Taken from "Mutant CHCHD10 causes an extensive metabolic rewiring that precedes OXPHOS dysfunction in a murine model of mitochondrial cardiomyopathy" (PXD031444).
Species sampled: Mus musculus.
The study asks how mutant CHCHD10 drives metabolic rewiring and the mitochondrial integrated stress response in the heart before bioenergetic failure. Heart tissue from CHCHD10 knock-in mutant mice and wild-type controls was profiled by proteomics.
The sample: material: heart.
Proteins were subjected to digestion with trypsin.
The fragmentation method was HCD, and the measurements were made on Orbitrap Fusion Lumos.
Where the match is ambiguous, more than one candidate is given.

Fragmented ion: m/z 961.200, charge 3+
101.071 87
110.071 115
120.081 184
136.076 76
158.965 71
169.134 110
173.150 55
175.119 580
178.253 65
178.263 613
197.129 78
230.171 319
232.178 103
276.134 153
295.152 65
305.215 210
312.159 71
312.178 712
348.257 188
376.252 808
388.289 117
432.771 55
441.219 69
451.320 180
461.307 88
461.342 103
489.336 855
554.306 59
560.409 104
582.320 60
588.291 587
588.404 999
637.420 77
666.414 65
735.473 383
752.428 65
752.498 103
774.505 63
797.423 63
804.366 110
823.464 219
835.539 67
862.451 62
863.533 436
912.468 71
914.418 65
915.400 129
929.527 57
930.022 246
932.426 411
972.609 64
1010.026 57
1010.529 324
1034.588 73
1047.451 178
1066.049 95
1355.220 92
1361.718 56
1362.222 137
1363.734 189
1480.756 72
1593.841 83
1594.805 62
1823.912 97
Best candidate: [+304.2071]-ALVFQPVTELK[+304.2071]DQTDFEHR [high]
PTMs: a TMTpro tag on the N-terminus and a TMTpro tag on K11
Molecular formula: C118[13C]14H207N29[15N]4O38
Explained intensity: 65%
From protein: ATP-dependent 6-phosphofructokinase, muscle type (Pfkm, P47857)
Taxon: Mus musculus
Stretches of unproven order: P6-K11, T14-D15
Fragment annotation:
mz,ion
175.119,y1
312.178,y2
441.219,y3
588.291,y4
804.366,y6
932.426,y7
1047.451,y8
1010.026,y14^2
376.252,b1
489.336,b2
588.404,b3
735.473,b4
863.533,b5
295.152,y2-NH3
914.418,y7-H2O
915.400,y7-NH3
348.257,a1
461.342,a2
560.409,a3
835.539,a5
169.134,internal-PV-CO
197.129,internal-PV
276.134,internal-FQ
972.609,internal-PVTELK[+304.2071]
101.071,Q immonium
110.071,H immonium
120.081,F immonium
305.215,intact tag